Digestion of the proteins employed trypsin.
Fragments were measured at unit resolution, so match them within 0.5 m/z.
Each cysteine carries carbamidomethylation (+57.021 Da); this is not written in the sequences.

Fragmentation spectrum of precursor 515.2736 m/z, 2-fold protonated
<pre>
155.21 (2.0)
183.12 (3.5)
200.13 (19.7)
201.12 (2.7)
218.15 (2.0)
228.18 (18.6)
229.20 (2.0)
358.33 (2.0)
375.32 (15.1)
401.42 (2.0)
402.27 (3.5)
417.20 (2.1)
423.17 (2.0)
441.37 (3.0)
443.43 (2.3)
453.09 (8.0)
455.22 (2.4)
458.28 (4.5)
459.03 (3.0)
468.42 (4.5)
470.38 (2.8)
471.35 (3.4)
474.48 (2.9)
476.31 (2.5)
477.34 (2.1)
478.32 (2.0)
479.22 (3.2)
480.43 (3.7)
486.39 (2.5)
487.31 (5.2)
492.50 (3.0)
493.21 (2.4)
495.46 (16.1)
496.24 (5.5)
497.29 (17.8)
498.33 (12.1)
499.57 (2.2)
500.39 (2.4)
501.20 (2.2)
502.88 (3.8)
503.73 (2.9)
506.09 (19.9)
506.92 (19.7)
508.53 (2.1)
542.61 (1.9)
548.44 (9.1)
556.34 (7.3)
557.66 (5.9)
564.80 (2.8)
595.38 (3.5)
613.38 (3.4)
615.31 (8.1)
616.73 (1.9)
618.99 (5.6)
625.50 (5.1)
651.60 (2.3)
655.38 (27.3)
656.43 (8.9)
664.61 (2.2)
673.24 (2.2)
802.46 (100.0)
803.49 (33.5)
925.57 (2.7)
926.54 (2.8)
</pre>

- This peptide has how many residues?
  Residues: 8.

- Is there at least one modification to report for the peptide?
  No, there is none to report.

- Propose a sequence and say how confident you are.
  NLFVDFFK (high)

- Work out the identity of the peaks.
  200.13 a2; 228.18 b2; 375.32 b3; 441.37 y3; 458.28 y7²⁺; 506.09 prec-H2O²⁺; 556.34 y4; 655.38 y5; 656.43 y5 13C; 802.46 y6; 803.49 y6 13C

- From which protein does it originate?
  Alanine--tRNA ligase (CGI_10028856, K1RGG1), residues 12 to 19.

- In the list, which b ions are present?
  b2 and b3.